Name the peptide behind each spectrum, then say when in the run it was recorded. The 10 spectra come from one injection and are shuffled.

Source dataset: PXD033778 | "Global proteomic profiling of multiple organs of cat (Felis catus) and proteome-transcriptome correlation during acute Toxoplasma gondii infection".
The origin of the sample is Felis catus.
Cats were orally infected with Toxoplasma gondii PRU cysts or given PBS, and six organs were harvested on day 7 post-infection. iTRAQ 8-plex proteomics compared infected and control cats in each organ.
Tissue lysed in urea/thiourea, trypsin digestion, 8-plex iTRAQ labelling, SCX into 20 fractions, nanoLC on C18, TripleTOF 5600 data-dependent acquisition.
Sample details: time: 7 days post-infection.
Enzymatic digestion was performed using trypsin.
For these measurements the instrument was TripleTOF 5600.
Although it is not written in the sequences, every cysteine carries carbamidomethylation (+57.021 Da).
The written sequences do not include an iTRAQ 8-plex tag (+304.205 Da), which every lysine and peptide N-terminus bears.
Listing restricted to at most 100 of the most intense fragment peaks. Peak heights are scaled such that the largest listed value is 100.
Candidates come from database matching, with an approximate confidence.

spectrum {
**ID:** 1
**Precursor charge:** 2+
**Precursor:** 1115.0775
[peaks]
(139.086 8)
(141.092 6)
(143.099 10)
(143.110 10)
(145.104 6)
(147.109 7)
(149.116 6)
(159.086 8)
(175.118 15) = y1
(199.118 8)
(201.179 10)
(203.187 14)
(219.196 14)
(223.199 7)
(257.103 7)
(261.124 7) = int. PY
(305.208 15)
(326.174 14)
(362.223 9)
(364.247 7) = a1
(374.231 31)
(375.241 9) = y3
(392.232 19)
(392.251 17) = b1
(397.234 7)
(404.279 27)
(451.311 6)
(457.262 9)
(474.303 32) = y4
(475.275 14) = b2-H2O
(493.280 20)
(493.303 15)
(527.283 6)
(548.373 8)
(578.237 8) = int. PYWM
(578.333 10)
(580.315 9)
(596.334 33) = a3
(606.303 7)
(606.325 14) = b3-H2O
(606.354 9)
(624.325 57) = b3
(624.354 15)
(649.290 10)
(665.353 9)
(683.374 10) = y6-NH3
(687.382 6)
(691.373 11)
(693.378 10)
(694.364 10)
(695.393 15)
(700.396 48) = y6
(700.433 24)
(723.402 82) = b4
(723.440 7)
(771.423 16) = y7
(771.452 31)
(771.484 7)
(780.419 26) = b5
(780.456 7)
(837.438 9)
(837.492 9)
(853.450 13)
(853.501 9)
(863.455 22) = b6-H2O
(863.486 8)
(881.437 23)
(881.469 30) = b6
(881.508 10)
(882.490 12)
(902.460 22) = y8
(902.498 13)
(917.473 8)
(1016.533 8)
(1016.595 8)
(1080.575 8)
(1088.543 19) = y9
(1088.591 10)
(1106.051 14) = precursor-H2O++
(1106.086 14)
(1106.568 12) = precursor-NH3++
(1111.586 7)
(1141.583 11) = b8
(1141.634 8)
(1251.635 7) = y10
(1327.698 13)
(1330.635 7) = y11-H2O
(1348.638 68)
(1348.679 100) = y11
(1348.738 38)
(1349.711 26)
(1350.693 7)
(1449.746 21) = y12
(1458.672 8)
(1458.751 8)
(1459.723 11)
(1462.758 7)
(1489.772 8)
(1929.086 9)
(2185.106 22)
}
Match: STMVGTPYWMAPEVVTR (0.99)
RT: 42.5 min

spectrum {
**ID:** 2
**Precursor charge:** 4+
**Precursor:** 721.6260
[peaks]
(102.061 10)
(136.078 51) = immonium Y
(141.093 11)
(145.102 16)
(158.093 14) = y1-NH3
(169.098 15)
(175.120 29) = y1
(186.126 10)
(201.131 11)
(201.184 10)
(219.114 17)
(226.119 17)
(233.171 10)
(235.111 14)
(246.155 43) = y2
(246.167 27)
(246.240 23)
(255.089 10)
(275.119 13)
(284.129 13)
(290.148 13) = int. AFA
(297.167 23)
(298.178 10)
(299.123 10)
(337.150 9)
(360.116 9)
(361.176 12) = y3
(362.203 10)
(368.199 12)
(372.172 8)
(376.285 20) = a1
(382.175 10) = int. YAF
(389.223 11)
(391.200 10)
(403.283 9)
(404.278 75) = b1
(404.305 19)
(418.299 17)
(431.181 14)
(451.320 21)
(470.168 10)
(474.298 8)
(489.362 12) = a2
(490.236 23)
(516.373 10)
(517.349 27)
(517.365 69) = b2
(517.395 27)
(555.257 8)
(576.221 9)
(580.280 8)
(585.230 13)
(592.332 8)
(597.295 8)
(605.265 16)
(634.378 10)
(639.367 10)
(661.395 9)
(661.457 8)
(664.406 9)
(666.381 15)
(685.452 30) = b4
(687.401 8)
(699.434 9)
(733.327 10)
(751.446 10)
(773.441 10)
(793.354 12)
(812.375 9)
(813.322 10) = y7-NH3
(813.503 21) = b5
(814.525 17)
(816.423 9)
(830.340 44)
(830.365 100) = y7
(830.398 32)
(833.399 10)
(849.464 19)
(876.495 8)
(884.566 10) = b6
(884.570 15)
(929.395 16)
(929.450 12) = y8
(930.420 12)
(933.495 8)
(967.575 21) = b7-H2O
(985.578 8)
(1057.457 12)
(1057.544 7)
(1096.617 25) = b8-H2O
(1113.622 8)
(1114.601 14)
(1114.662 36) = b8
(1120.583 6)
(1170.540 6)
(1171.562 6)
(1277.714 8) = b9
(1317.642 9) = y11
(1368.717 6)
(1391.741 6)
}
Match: VLPAQATEYAFAFIQVPQDEDAR (0.99)
RT: 51.7 min

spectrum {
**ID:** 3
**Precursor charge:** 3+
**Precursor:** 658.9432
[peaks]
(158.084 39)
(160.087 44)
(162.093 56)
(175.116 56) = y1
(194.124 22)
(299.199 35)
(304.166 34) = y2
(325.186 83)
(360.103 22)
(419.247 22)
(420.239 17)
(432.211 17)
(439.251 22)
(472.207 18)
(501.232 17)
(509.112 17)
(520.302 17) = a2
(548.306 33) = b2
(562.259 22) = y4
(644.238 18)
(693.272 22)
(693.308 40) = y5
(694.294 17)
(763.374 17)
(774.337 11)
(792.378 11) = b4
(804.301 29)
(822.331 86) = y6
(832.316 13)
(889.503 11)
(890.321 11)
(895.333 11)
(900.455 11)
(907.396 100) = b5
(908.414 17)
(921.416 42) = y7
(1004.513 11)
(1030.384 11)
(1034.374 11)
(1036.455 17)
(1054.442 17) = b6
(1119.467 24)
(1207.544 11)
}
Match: NEEDDM(ox)VEMEEER (0.99)
RT: 19.5 min

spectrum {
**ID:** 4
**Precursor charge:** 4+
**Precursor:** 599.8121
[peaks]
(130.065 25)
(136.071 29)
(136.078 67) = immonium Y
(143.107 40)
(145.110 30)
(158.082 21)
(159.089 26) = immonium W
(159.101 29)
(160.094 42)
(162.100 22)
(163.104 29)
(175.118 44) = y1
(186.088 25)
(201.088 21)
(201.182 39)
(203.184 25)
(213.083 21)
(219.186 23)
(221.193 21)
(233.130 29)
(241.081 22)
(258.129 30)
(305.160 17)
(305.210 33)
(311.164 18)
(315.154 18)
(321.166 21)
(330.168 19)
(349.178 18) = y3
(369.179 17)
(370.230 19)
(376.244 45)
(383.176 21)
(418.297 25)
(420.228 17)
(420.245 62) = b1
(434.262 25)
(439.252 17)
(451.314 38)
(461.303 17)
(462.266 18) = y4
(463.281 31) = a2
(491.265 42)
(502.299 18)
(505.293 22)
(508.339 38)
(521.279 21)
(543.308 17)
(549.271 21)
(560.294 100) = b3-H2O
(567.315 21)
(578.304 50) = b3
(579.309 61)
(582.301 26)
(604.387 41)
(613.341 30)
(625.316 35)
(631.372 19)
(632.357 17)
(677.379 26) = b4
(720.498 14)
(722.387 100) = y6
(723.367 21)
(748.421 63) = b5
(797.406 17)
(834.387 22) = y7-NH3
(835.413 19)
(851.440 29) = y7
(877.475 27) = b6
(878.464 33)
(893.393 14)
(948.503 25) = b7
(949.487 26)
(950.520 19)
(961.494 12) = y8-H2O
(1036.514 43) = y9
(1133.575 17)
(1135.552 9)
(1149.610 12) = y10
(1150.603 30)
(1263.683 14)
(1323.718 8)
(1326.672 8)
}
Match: DASVAEAWLLGQEPYLSSR (0.99)
RT: 49.5 min

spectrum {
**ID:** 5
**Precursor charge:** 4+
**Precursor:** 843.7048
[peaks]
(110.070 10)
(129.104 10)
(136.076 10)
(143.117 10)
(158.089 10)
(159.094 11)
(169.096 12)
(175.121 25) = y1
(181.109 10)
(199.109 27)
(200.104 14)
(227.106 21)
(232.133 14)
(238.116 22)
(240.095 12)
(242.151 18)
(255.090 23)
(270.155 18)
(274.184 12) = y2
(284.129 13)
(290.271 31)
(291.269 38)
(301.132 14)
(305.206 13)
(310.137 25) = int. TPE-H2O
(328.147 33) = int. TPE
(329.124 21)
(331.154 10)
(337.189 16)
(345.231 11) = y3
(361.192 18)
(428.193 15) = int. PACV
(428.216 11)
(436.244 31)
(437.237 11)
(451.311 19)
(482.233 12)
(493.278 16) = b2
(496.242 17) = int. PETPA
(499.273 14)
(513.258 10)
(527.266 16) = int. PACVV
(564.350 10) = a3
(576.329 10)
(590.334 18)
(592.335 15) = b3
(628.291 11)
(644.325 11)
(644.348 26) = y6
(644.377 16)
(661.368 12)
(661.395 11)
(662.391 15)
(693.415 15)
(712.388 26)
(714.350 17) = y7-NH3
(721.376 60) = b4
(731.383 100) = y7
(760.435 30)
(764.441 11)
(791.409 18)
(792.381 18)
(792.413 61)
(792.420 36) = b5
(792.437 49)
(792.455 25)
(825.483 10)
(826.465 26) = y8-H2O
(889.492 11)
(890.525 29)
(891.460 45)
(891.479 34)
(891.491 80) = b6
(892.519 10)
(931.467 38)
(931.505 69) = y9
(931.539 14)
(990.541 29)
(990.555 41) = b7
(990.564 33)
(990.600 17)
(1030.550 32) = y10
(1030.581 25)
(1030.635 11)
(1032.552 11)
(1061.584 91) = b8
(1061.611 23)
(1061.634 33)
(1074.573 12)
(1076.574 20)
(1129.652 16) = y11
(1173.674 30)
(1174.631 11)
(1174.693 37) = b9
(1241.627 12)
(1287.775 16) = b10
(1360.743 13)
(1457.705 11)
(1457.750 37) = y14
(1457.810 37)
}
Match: MGVEAVVALLQATPETPACVVSLSGNQAVR (0.99)
RT: 53.3 min

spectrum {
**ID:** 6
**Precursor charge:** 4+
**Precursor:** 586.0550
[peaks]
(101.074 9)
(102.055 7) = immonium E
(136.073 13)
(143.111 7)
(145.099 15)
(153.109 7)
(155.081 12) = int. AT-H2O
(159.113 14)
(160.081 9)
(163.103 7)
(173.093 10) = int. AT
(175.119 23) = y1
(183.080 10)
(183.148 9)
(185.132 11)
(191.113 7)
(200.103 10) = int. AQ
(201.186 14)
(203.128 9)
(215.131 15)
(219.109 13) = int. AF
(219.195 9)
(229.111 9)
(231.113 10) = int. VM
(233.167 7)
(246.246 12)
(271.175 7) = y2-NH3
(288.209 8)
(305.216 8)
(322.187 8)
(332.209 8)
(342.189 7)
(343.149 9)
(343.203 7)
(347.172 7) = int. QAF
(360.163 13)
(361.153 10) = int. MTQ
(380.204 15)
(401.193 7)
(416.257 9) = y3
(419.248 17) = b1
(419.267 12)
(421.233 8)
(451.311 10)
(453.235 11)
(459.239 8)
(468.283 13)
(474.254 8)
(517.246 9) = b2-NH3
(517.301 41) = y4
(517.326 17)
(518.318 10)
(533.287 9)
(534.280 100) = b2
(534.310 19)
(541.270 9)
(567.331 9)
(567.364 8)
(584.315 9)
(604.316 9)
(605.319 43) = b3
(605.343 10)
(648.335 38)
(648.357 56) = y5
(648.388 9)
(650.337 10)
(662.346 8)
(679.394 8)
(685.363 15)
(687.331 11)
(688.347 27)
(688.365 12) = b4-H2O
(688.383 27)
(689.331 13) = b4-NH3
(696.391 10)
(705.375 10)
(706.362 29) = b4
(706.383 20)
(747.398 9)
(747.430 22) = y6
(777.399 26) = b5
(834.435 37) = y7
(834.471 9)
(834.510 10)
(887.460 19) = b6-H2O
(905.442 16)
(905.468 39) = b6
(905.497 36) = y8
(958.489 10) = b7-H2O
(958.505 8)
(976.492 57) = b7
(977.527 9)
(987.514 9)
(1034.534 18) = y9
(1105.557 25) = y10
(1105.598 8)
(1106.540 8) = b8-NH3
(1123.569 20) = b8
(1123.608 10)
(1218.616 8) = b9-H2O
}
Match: NDATAQAFLAEASVMTQLR (0.99)
RT: 50.7 min

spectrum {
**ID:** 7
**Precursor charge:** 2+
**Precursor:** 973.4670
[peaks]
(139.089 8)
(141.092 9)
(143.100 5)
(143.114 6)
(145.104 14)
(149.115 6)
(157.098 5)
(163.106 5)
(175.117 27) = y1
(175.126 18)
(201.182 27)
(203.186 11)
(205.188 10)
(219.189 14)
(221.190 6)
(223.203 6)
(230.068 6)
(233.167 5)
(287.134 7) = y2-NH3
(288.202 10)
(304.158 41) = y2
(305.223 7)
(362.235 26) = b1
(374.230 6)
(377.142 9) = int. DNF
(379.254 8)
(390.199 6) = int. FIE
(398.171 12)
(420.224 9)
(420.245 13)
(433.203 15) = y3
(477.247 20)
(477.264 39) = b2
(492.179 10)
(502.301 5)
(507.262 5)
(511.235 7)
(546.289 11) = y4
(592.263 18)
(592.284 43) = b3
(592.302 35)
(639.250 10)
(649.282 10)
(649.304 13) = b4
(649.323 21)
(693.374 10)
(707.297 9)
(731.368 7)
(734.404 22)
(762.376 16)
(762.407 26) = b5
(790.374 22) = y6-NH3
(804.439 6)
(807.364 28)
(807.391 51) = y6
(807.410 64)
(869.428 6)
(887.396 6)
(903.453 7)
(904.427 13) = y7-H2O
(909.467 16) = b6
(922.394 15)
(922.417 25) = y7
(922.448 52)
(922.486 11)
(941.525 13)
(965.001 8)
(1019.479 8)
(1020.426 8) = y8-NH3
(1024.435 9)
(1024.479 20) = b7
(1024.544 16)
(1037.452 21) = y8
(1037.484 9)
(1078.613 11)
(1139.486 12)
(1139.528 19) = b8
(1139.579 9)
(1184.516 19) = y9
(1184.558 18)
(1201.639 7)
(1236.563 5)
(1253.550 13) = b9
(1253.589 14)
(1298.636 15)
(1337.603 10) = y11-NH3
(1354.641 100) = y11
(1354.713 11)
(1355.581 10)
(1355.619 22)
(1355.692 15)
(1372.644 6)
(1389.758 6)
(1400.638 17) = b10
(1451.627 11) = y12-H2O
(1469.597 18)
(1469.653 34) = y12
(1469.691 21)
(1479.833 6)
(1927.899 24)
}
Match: GDDGIFDDNFIEER (0.99)
RT: 38.6 min

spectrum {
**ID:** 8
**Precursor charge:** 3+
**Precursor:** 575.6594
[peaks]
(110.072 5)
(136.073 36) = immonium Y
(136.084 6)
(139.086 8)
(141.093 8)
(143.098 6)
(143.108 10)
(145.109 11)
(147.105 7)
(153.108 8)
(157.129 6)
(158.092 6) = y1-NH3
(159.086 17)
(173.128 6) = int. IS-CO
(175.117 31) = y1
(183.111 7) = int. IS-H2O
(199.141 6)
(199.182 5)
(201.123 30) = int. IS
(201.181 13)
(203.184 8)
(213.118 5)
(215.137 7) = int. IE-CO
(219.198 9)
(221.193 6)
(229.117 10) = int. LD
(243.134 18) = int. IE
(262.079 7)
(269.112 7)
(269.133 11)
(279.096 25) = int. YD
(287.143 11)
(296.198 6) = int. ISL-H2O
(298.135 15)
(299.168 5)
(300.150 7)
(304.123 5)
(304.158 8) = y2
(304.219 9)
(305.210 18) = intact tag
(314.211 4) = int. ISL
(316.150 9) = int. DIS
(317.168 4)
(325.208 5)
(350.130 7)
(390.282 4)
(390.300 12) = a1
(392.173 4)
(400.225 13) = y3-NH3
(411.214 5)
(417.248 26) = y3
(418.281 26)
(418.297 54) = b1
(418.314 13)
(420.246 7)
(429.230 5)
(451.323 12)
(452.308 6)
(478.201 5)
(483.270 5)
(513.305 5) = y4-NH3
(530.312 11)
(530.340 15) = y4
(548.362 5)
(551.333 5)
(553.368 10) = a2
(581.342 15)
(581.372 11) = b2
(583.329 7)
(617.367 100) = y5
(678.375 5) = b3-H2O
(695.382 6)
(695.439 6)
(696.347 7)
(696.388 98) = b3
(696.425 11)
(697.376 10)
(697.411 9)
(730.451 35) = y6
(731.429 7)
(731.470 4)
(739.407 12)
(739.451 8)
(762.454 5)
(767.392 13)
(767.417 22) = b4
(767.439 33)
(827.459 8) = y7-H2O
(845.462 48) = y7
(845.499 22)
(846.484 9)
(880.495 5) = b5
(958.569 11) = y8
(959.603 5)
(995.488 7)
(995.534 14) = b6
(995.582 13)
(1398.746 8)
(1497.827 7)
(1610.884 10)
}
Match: IYDALDISLIER (0.99)
RT: 50.1 min

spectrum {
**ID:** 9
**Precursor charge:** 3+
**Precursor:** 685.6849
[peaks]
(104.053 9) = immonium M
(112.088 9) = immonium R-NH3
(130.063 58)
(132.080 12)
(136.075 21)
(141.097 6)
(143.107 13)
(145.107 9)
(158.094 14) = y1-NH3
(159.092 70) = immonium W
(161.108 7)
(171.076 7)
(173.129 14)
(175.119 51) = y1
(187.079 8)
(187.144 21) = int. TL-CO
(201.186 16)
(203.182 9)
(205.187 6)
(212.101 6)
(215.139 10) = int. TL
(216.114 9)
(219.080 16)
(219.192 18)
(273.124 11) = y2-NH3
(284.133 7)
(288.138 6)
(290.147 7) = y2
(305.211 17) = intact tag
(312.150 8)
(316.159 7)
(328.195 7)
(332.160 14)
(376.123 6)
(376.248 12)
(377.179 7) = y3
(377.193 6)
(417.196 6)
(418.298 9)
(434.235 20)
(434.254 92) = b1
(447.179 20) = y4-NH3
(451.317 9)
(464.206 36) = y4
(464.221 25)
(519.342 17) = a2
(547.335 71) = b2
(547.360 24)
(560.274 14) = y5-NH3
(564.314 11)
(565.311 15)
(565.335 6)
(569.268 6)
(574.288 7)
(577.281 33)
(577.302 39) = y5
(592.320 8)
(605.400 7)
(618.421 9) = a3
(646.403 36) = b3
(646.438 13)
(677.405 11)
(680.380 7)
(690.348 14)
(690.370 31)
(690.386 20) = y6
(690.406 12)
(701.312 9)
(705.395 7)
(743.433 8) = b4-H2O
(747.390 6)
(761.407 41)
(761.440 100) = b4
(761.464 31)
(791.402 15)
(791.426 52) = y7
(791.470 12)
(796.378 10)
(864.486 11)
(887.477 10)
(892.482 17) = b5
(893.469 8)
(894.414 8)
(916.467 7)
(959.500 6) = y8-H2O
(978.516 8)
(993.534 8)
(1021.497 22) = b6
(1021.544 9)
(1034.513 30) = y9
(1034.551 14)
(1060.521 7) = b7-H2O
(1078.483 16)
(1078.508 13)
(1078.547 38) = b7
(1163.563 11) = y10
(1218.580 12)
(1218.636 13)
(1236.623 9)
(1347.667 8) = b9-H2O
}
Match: ELVDMEGWTLLSSDR (0.99)
RT: 49.0 min

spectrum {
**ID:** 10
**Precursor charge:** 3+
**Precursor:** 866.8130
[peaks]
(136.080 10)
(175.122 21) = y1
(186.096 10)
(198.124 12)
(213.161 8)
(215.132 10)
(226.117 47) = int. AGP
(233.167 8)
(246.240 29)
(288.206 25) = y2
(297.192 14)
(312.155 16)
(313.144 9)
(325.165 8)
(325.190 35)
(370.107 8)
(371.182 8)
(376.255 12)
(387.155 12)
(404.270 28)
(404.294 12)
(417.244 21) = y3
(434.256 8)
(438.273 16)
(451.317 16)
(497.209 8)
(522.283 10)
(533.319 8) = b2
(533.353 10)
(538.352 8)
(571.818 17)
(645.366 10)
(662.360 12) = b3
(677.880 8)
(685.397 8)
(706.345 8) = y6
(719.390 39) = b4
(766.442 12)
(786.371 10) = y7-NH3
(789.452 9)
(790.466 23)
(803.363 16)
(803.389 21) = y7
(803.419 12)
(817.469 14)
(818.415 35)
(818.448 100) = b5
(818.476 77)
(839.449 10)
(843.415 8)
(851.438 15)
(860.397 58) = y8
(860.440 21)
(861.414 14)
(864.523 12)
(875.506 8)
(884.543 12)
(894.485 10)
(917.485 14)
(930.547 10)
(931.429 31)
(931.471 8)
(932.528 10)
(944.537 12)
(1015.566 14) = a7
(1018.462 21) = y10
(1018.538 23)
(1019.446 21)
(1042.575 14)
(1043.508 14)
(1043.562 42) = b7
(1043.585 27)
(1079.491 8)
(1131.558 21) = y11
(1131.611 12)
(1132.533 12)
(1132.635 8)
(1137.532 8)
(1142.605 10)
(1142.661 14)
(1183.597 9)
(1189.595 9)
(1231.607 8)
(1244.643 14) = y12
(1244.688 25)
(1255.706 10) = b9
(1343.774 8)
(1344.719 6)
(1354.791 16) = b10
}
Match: VEEGVPQVLVLISAGPSSDEIR (0.99)
RT: 51.0 min